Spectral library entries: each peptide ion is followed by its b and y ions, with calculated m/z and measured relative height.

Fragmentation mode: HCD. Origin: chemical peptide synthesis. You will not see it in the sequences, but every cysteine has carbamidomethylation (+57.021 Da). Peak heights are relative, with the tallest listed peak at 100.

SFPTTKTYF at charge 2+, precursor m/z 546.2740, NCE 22
926.462 2 [b8]
857.440 27 [y7]
760.388 3 [y6]
659.340 2 [y5]
429.224 100 [y7++]
235.108 9 [b2]
166.086 3 [y1]

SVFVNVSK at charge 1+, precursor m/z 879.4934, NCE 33
693.393 21 [y6]
646.356 21 [b6]
547.287 29 [b5]
546.325 23 [y5]
447.256 43 [y4]
433.245 30 [b4]
334.176 100 [b3]
333.213 18 [y3]
234.145 33 [y2]
187.108 33 [b2]
147.113 6 [y1]

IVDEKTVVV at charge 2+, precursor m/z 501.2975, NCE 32
888.504 30 [y8]
884.509 18 [b8]
789.435 100 [y7]
785.440 53 [b7]
686.372 32 [b6]
674.408 18 [y6]
585.324 17 [b5]
545.366 17 [y5]
457.229 15 [b4]
442.758 1 [b8++]
417.271 2 [y4]
393.224 2 [b7++]
328.187 14 [b3]
217.155 42 [y2]
213.160 88 [b2]
118.086 60 [y1]

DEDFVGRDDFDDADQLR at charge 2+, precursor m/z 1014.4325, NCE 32
1612.603 10 [b14]
1497.576 3 [b13]
1426.539 28 [b12]
1311.512 26 [b11]
1209.502 9 [y10]
1196.485 3 [b10]
1094.475 14 [y9]
1049.417 29 [b9]
979.448 36 [y8]
956.919 72 [y16++]
934.390 13 [b8]
892.398 24 [y15++]
834.884 100 [y14++]
832.380 6 [y7]
819.363 6 [b7]
761.350 2 [y13++]
717.353 46 [y6]
606.241 3 [b5]
602.326 72 [y5]
531.289 2 [y4]
507.172 8 [b4]
416.262 78 [y3]
360.104 26 [b3]
288.203 6 [y2]
245.077 7 [b2]
175.119 28 [y1]

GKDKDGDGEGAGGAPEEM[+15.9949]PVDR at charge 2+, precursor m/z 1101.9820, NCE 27
1659.692 20 [y17]
1487.643 46 [y15]
1441.619 14 [b16]
1301.579 21 [y13]
1215.524 44 [b14]
1087.465 13 [b12]
1030.444 19 [b11]
1009.424 24 [y20++]
988.440 36 [y8]
951.910 42 [y19++]
902.385 38 [b9]
762.345 14 [y6]
716.321 100 [b7]
633.302 16 [y5]
544.273 54 [b5]
486.267 28 [y4]
429.246 13 [b4]
175.119 59 [y1]

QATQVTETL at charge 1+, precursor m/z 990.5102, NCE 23
859.416 67 [b8]
791.415 17 [y7]
758.368 83 [b7]
690.367 20 [y6]
629.325 45 [b6]
562.308 9 [y5]
528.278 100 [b5]
463.240 7 [y4]
429.209 31 [b4]
301.151 12 [b3]
233.150 5 [y2]